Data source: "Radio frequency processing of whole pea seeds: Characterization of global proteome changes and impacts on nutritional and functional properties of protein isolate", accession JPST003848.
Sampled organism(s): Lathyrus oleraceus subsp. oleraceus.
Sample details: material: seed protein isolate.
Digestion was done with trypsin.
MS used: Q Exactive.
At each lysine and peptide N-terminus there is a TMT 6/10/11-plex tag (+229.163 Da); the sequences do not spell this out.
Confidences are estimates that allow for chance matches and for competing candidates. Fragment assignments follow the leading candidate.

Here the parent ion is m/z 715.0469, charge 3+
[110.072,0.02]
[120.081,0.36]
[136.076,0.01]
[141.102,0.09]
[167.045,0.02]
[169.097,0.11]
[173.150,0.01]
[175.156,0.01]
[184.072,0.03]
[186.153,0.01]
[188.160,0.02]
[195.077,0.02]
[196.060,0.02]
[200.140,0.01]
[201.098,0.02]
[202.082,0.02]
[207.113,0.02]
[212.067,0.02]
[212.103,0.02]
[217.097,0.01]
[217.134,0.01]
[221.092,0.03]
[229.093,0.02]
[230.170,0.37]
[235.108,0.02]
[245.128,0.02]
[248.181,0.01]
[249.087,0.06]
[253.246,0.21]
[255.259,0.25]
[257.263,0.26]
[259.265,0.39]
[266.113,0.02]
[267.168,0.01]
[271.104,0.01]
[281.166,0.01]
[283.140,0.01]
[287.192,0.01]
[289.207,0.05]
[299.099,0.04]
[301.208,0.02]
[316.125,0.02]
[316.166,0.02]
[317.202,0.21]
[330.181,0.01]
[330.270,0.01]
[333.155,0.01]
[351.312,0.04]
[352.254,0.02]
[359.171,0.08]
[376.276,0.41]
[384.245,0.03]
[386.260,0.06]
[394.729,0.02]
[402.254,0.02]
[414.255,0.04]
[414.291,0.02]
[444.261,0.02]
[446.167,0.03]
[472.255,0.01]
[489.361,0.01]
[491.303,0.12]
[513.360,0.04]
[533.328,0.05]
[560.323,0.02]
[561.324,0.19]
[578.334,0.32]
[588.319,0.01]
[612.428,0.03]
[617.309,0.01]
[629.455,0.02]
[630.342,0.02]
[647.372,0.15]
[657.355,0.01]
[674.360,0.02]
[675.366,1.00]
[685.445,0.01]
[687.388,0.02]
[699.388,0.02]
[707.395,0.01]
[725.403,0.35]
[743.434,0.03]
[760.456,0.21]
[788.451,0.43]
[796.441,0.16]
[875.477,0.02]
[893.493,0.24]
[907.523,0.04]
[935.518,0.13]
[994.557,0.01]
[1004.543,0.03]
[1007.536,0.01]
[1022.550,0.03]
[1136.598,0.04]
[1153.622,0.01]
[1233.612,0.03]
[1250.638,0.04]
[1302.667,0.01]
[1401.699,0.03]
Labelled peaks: {"376.276": "y1 +K", "491.303": "y2 +N[+0.9840]", "578.334": "y3 +S", "725.403": "y4 +F", "796.441": "y5 +A", "893.493": "y6 +P", "1007.536": "y7 +N", "317.202": "b1 +S", "414.255": "b2 +P", "561.324": "b3 +F", "675.366": "b4 +N", "788.451": "b5 +I", "935.518": "b6 +F", "1022.550": "b7 +S", "1136.598": "b8 +N", "1250.638": "b9 +N", "560.323": "y3-H2O", "707.395": "y4-H2O", "875.477": "y6-H2O", "657.355": "b4-H2O", "1004.543": "b7-H2O", "1233.612": "b9-NH3", "1401.699": "b11-NH3", "289.207": "a1", "386.260": "a2", "533.328": "a3", "647.372": "a4", "760.456": "a5", "907.523": "a6", "994.557": "a7", "141.102": "int. PA-CO", "169.097": "int. PA", "184.072": "int. SN-H2O", "201.098": "int. NN-CO", "202.082": "int. SN", "207.113": "int. FS-CO", "212.103": "int. NP", "217.097": "int. FS-H2O", "217.134": "int. PF-CO", "229.093": "int. NN", "235.108": "int. FS", "245.128": "int. PF", "283.140": "int. NPA", "316.125": "int. SNN", "316.166": "int. PAF", "359.171": "int. PFN", "472.255": "int. PFNI", "120.081": "immonium F", "230.170": "cleaved tag"}
Top candidate: SPFNIFSNNPAFSN[+0.9840]K
P(correct): 99%
Other possibilities: n/a
Share of listed intensity explained: 74%; Bonds covered: 14 of 14; From protein: p54 protein (p54, O49927); Residues: 289-303; Order taken from the database: none